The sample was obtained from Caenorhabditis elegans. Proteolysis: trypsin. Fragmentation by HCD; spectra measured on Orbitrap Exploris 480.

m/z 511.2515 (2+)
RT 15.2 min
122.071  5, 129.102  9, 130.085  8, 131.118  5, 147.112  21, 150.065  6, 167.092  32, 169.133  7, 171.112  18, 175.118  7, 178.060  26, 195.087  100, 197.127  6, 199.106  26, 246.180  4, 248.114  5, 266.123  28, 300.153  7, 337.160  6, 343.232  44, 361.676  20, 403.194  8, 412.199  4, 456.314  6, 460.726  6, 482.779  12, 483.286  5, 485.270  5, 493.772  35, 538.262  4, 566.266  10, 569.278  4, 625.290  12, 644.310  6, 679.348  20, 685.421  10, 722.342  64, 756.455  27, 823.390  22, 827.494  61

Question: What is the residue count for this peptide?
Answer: A total of 9 residues.

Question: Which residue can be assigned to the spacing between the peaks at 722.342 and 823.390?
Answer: The step is 101.048; threonine (T) has residue mass 101.048 and matches it.

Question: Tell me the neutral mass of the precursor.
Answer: 1020.488 Da, which is the difference m/z − 1.00728 multiplied by 2.

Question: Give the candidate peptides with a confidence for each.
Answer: TPTPSYAER
How sure: 0.99

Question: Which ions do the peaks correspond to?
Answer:
ion	m/z
a2	171.112
y1	175.118
b2	199.106
b3	300.153
y6++	361.676
y7-H2O++	403.194
y7++	412.199
y8++	460.726
y4	538.262
y5	625.290
y6	722.342
y7	823.390

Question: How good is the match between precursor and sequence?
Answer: Calculated m/z: 511.2511; error: +0.8 ppm.

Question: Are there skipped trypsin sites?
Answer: None were missed.

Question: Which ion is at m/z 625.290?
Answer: m/z 625.290 is identified as y5, representing the last 5 residues (SYAER), charge 1+.